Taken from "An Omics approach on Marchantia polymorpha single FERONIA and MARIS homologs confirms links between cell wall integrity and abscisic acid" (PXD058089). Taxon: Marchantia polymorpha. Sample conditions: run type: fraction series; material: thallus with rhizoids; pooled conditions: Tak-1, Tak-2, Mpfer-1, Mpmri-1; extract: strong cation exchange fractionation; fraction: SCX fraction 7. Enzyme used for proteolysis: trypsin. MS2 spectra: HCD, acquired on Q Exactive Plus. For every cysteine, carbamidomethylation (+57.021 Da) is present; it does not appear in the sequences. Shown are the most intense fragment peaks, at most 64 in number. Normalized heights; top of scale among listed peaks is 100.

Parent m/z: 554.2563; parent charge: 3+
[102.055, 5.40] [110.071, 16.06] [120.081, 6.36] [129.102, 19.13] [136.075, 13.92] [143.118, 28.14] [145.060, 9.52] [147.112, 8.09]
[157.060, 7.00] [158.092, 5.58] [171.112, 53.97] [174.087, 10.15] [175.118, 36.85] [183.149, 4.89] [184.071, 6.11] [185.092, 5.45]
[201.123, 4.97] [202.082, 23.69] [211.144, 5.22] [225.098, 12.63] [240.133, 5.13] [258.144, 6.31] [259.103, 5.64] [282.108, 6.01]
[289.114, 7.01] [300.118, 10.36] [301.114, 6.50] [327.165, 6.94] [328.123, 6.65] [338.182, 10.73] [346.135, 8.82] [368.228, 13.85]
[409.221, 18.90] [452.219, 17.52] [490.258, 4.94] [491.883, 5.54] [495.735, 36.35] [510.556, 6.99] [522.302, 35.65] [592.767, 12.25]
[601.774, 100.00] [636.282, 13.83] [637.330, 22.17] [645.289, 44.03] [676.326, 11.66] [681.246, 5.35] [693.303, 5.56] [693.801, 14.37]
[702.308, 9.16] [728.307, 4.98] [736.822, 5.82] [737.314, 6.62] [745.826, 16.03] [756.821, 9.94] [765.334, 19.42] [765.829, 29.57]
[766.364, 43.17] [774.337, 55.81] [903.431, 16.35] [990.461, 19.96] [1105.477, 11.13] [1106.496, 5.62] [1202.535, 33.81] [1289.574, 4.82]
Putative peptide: LGSNSPDSHEDIAYR
Conf.: confident, 99%
Runners-up: n/a
Mods: none; Calculated monoisotopic mass: 1659.7489 Da; Explained intensity: 85%; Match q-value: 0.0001; Observed mass: 1659.747 Da
Matched peaks:
[102.055, 5.40](imm. E) [110.071, 16.06](imm. H) [120.081, 6.36](?) [129.102, 19.13](?) [136.075, 13.92](imm. Y) [143.118, 28.14](a2) [145.060, 9.52](internal GS) [147.112, 8.09](?)
[157.060, 7.00](?) [158.092, 5.58](y1-NH3) [171.112, 53.97](b2) [174.087, 10.15](internal SN-CO) [175.118, 36.85](y1) [183.149, 4.89](?) [184.071, 6.11](internal SN-H2O) [185.092, 5.45](internal SP)
[201.123, 4.97](?) [202.082, 23.69](internal SN) [211.144, 5.22](?) [225.098, 12.63](internal SH) [240.133, 5.13](b3-H2O) [258.144, 6.31](b3) [259.103, 5.64](internal GSN) [282.108, 6.01](internal SPD-H2O)
[289.114, 7.01](internal SNS) [300.118, 10.36](internal SPD) [301.114, 6.50](?) [327.165, 6.94](?) [328.123, 6.65](?) [338.182, 10.73](y2) [346.135, 8.82](internal GSNS) [368.228, 13.85](?)
[409.221, 18.90](y3) [452.219, 17.52](y7 2+) [490.258, 4.94](?) [491.883, 5.54](?) [495.735, 36.35](y8 2+) [510.556, 6.99](?) [522.302, 35.65](y4) [592.767, 12.25](y10-H2O 2+)
[601.774, 100.00](y10 2+) [636.282, 13.83](y11-H2O 2+) [637.330, 22.17](y5) [645.289, 44.03](y11 2+) [676.326, 11.66](?) [681.246, 5.35](internal PDSHED) [693.303, 5.56](y12-H2O 2+) [693.801, 14.37](y12-NH3 2+)
[702.308, 9.16](y12 2+) [728.307, 4.98](?) [736.822, 5.82](y13-H2O 2+) [737.314, 6.62](y13-NH3 2+) [745.826, 16.03](y13 2+) [756.821, 9.94](?) [765.334, 19.42](y14-H2O 2+) [765.829, 29.57](y14-NH3 2+)
[766.364, 43.17](y6) [774.337, 55.81](y14 2+) [903.431, 16.35](y7) [990.461, 19.96](y8) [1105.477, 11.13](?) [1106.496, 5.62](?) [1202.535, 33.81](y10) [1289.574, 4.82](y11)